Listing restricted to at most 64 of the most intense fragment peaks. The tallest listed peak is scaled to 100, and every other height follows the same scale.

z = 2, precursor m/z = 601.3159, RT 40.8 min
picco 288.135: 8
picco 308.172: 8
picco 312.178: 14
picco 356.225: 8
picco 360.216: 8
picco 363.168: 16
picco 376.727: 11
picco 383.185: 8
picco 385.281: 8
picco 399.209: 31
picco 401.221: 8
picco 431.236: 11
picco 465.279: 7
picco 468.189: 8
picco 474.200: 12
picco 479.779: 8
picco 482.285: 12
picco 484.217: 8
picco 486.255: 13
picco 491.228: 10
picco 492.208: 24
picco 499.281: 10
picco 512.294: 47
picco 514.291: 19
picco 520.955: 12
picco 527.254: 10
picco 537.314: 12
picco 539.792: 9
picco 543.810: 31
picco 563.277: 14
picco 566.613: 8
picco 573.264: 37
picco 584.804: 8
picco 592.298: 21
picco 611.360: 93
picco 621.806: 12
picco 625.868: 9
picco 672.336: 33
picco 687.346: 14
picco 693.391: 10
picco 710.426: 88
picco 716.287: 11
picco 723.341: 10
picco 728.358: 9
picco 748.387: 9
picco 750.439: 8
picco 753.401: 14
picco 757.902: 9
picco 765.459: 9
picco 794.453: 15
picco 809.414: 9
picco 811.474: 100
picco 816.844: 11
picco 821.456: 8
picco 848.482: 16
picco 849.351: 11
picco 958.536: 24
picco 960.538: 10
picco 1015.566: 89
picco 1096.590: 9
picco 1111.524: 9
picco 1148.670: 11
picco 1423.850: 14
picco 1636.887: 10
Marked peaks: 312.178 -> y2 +HR, 399.209 -> y3 +S, 512.294 -> y4 +I, 611.360 -> y5 +V, 710.426 -> y6 +V, 811.474 -> y7 +T, 958.536 -> y8 +F, 479.779 -> y8++, 1015.566 -> y9 +G, 543.810 -> y10++ +A, 492.208 -> b5, 693.391 -> y6-NH3, 794.453 -> y7-NH3, 499.281 -> y9-H2O++, 474.200 -> b5-H2O, 573.264 -> b6-H2O, 672.336 -> b7-H2O
Putative IDs:
1) DAGFTVVISHR (0.99)
Modifications: none | Calculated monoisotopic mass: 1200.6251 Da | Matched intensity: 57% | Backbone bonds with an ion: 9 of 10 | Stretches of unproven order: H10-R11

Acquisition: Proteins were proteolysed with trypsin. Recorded on timsTOF Pro.